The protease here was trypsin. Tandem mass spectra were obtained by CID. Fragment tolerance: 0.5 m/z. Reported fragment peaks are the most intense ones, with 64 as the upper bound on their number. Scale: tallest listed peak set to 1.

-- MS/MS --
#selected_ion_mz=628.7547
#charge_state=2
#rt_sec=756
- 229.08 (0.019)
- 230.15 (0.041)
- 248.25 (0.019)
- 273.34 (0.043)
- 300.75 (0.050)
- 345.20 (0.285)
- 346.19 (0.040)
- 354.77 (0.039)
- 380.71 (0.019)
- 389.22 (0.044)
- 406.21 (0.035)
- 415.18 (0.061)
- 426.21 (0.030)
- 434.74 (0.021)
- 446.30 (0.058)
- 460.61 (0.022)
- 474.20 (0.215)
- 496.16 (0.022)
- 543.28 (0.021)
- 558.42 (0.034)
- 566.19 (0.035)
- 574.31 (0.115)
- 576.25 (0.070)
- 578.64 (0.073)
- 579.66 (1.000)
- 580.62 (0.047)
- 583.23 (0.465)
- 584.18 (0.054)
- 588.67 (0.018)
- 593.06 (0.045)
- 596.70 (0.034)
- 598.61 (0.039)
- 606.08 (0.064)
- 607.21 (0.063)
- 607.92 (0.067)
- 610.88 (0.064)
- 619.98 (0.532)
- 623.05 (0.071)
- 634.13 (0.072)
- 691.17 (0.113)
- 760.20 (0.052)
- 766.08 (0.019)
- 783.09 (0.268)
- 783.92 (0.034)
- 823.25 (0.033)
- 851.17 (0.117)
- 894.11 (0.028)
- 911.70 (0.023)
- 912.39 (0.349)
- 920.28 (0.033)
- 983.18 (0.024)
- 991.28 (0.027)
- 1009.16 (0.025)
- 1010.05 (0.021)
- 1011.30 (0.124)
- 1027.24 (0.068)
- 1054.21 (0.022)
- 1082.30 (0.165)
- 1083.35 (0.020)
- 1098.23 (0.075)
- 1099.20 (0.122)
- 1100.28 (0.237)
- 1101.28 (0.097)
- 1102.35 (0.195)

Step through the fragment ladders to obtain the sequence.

Precursor neutral mass is 1255.495 Da (m/z 628.7547, charge state 2+).

y series from the C-terminal end, starting value H2O + H+ (19.018):
y? 406.21: +387.19 = an unassigned stretch
y? 566.19: +159.98 = C(+57.02)
y? 623.05: +56.86 = G
y? 783.09: +160.04 = C(+57.02)
y? 912.39: +129.30 = E
From the final y ion to the whole peptide (MH+): 344.11 = D with the terminal +229.16

Series: b; read from: N-terminus; start: a proton (1.007):
b1 345.20: +344.19 = D with the terminal +229.16
b2 474.20: +129.00 = E
b3 634.13: +159.93 = C(+57.02)
b4 691.17: +57.04 = G
b5 851.17: +160.00 = C(+57.02)
b6 1011.30: +160.13 = C(+57.02)
b7 1082.30: +71.00 = A
Remaining mass between the last b ion and MH+ - H2O: 156.19 = R

The peptide [TMT6plex]-DEC[Carbamidomethyl]GC[Carbamidomethyl]C[Carbamidomethyl]AR is the match, with a theoretical mass of 1255.495 Da.

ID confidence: very strong, 99%
Assignments: 229.08 = y2-NH3 | 345.20 = b1 | 406.21 = y3 | 446.30 = a2 | 474.20 = b2 | 566.19 = y4 | 619.98 = precursor-H2O++ | 623.05 = y5 | 634.13 = b3 | 691.17 = b4 | 783.09 = y6 | 783.92 = y6 M+1 | 823.25 = a5 | 851.17 = b5 | 894.11 = y7-H2O | 912.39 = y7 | 1011.30 = b6 | 1082.30 = b7 | 1083.35 = b7 M+1